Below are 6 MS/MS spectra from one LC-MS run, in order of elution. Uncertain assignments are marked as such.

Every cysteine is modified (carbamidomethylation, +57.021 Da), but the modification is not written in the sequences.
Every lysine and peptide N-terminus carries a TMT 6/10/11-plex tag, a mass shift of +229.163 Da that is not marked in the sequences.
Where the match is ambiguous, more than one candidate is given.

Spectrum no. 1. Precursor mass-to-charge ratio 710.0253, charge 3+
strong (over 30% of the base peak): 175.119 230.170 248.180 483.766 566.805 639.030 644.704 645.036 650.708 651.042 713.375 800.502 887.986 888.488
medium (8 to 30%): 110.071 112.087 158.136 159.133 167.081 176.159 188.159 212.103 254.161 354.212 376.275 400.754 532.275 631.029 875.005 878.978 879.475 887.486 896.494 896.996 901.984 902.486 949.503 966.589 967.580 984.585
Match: GSKS(+79.97)PS(+79.97)PRPNMPVR
How sure: strong, 85%
Elemental formula: C79[13C]8H150N24[15N]2O29P2S; Monoisotopic mass: 2127.0467 Da; Matched intensity: 37%
Peak identities: {"112.087": "immonium R-NH3", "175.119": "y1", "230.170": "intact tag", "354.212": "y3-NH3", "400.754": "b4-H3PO4²⁺", "483.766": "y8²⁺", "566.805": "y10-H3PO4²⁺", "713.375": "y6", "800.502": "b4-H3PO4", "949.503": "y8-NH3"}

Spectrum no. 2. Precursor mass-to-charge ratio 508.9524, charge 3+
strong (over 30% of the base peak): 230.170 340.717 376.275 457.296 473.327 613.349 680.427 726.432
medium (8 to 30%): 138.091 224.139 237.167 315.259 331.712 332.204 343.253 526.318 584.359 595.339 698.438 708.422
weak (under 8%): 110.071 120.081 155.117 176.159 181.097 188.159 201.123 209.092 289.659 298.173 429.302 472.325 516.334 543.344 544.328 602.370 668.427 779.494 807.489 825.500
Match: LNSS(+79.97)IVEPK
How sure: strong, 90%
Also possible: LNS(+79.97)SIVEPK [very weak, 10%]
Elemental formula: C59[13C]8H116N13[15N]2O22P; Monoisotopic mass: 1523.8366 Da; Matched intensity: 66%
Peak identities (top candidate): {"230.170": "intact tag", "237.167": "y2²⁺", "315.259": "a1", "343.253": "b1", "376.275": "y1", "429.302": "a2", "457.296": "b2", "473.327": "y2", "516.334": "a3", "526.318": "b3-H2O", "544.328": "b3", "584.359": "y3-H2O", "602.370": "y3", "613.349": "b4-H3PO4", "726.432": "b5-H3PO4", "825.500": "b6-H3PO4"}

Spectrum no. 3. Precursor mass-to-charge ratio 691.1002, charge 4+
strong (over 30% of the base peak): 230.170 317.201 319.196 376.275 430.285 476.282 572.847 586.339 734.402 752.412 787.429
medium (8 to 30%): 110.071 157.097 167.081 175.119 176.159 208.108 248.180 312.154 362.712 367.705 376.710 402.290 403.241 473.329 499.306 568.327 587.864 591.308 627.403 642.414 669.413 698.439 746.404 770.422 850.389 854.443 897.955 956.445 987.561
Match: SISS(+79.97)PSVSSETMDKPVDLSTR
How sure: moderate, 65%
Also possible: SIS(+79.97)SPSVSSETMDKPVDLSTR [very weak, 30%]
Peak identities (top candidate): {"175.119": "y1", "230.170": "intact tag", "312.154": "int(PVD)", "317.201": "b1", "402.290": "a2", "430.285": "b2", "476.282": "y4", "499.306": "b3-H2O", "572.847": "y8²⁺", "586.339": "b4-H3PO4", "591.308": "y5", "669.413": "int(DKPV)", "746.404": "y11²⁺", "770.422": "b6-H3PO4", "787.429": "y7", "850.389": "b6-H2O", "854.443": "y13²⁺", "897.955": "y14²⁺"}

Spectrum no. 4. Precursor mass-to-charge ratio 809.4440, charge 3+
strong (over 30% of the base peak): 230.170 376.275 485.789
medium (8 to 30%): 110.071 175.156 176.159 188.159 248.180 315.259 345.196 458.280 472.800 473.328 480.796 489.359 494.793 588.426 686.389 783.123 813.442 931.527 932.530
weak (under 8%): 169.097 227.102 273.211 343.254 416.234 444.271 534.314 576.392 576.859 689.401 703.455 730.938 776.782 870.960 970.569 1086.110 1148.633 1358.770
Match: DAGKGT(+79.97)PLTNTEDVLK
How sure: very strong, 99%
Elemental formula: C94[13C]12H180N22[15N]3O36P; Monoisotopic mass: 2425.3074 Da; Matched intensity: 55%
Peak identities: {"230.170": "intact tag", "345.196": "b1", "376.275": "y1", "416.234": "b2", "444.271": "b5²⁺", "485.789": "b6-H3PO4²⁺", "489.359": "y2", "534.314": "b7-H3PO4²⁺", "588.426": "y3", "703.455": "y4", "776.782": "parent-H3PO4³⁺", "813.442": "b12-H3PO4²⁺", "870.960": "b13-H3PO4²⁺", "970.569": "b6-H3PO4", "1148.633": "y8", "1358.770": "y10"}

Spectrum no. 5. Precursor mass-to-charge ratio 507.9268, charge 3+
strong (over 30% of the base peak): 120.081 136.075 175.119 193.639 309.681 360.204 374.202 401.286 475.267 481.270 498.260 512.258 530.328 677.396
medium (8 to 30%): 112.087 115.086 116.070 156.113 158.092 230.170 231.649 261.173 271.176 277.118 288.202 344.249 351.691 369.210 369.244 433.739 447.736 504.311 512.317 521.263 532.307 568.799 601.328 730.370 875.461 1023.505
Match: RYS(+79.97)EFELLR
How sure: very strong, 99%
Elemental formula: C63[13C]4H106N16[15N]O21P; Monoisotopic mass: 1520.7591 Da; Matched intensity: 69%
Peak identities: {"112.087": "immonium R-NH3", "120.081": "immonium F", "136.075": "immonium Y", "158.092": "y1-NH3", "175.119": "y1", "193.639": "b1²⁺", "230.170": "intact tag", "271.176": "y2-NH3", "277.118": "int(EF)", "288.202": "y2", "309.681": "b3-H3PO4²⁺", "374.202": "b4-H3PO4²⁺", "401.286": "y3", "447.736": "b5-H3PO4²⁺", "475.267": "parent-H3PO4³⁺", "512.258": "b6-H3PO4²⁺", "512.317": "y4-H2O", "530.328": "y4", "532.307": "b2-NH3", "568.799": "b7-H3PO4²⁺", "677.396": "y5", "875.461": "y7-H3PO4", "1023.505": "b6-H3PO4"}

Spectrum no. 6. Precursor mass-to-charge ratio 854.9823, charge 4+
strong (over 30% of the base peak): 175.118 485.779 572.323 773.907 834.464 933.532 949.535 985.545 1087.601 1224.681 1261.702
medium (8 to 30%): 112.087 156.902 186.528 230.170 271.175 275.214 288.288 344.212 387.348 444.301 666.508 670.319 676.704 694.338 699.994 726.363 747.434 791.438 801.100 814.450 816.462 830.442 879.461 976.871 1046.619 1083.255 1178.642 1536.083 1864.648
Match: NLDIERPTYTNLNRLISQIVSSITASLR
How sure: strong, 90%
Elemental formula: C146[13C]4H255N42[15N]O47; Monoisotopic mass: 3415.8990 Da; Matched intensity: 52%
Peak identities: {"112.087": "immonium R-NH3", "175.118": "y1", "230.170": "intact tag", "271.175": "y2-NH3", "344.212": "b1", "485.779": "b6²⁺", "572.323": "b3", "747.434": "y7", "773.907": "b11²⁺", "814.450": "b5", "816.462": "y22³⁺", "830.442": "b12²⁺", "834.464": "y8", "933.532": "y9", "1046.619": "y10", "1261.702": "y12"}

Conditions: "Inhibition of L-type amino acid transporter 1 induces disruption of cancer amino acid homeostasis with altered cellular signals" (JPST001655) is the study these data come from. The specimen is from Homo sapiens. Recorded for this sample: material: biliary tract cancer cells; strain: KKU-213; time: 30 min; extract: Fe(III)-IMAC phosphopeptide enrichment. Proteins were subjected to digestion with trypsin. Instrument for these spectra: Q Exactive.